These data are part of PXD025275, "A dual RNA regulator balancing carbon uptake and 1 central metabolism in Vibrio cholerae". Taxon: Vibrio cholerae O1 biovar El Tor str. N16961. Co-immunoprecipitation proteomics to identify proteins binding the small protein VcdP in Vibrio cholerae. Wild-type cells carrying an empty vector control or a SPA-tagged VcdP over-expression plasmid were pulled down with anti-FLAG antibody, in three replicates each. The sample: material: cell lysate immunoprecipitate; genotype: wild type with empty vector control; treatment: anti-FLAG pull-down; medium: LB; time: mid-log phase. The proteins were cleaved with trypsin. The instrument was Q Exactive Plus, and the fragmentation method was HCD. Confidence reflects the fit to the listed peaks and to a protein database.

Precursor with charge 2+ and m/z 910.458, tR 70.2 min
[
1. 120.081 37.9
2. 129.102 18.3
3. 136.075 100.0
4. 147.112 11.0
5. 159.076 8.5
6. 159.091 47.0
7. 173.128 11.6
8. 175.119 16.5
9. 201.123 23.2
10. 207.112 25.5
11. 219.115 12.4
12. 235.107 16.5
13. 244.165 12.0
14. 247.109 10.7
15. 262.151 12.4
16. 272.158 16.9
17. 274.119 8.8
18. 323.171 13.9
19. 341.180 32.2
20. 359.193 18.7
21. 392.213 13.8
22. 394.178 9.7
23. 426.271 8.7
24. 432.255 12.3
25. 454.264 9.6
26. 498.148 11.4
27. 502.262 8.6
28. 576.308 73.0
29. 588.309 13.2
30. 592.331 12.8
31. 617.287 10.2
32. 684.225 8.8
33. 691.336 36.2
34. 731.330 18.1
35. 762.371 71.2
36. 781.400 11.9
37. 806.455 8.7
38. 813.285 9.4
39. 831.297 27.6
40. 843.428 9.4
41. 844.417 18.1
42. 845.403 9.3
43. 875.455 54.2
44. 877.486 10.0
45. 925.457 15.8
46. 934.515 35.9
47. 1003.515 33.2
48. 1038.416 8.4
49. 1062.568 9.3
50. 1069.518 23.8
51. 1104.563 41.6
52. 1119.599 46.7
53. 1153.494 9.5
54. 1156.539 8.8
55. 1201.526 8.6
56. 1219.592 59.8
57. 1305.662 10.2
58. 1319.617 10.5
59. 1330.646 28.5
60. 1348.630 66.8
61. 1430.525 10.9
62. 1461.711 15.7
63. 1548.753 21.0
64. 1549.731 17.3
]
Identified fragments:
175.119: y1
262.151: y2
432.255: y4
576.308: y6
691.336: y7
762.371: y8
875.455: y9
1003.515: y10
502.262: y10++
1104.563: y11
1219.592: y12
1348.630: y13
1461.711: y14
1548.753: y15
159.076: b2
272.158: b3
359.193: b4
341.180: b4-H2O
454.264: b5-H2O
244.165: a3
173.128: internal IS-CO
201.123: internal IS
Candidates:
- TGISLEDTQLADGSGLSR: 0.99
Modified residues: none
Chemical formula: C74H126N22O31
Monoisotopic mass: 1818.8959 Da
Share of listed intensity explained: 46%
Cleavages seen: 14 of 17
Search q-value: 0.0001
Taxon: Vibrio cholerae
Stretches of unproven order: T1-G2, G13-S14, G15-L16